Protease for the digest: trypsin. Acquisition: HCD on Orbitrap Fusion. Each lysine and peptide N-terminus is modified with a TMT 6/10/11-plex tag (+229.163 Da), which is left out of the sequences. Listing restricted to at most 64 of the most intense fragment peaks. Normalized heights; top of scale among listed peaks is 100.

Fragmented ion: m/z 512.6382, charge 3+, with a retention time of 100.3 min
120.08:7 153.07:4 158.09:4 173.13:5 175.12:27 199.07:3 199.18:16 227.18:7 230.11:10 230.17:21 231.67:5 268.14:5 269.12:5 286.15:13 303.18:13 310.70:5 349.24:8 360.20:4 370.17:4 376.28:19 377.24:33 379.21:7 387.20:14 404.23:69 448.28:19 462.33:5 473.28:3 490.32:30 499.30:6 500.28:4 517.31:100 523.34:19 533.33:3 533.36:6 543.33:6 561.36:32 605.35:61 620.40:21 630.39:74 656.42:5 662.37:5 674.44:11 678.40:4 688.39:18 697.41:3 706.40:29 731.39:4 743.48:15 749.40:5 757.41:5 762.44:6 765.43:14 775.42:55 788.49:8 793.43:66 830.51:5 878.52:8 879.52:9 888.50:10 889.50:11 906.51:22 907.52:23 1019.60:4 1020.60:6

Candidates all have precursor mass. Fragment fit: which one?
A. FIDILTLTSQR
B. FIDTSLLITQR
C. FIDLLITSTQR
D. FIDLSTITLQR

FIDTSLLITQR, labeled B.

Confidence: 99%
Ion assignments: 120.08 immonium F, 158.09 y1-NH3, 175.12 y1, 199.18 internal LL-CO, 227.18 internal LL, 230.11 internal TQ, 230.17 tag ion, 286.15 y2-NH3, 303.18 y2, 349.24 a1, 377.24 b1, 387.20 y3-NH3, 404.23 y3, 462.33 a2, 490.32 b2, 499.30 y4-H2O, 500.28 y4-NH3, 517.31 y4, 605.35 b3, 630.39 y5, 678.40 a4, 688.39 b4-H2O, 706.40 b4, 743.48 y6, 765.43 a5, 775.42 b5-H2O, 793.43 b5, 830.51 y7, 878.52 a6, 879.52 a6 M+1, 888.50 b6-H2O, 889.50 b6-H2O M+1, 906.51 b6, 907.52 b6 M+1, 1019.60 b7
Probably mixed in: FAIINEPFK/3 at m/z 512.98, with 376.28 y1, 448.28 b2, 523.34 y2, 561.36 b3, 620.40 y3, 674.44 b4, 788.49 b5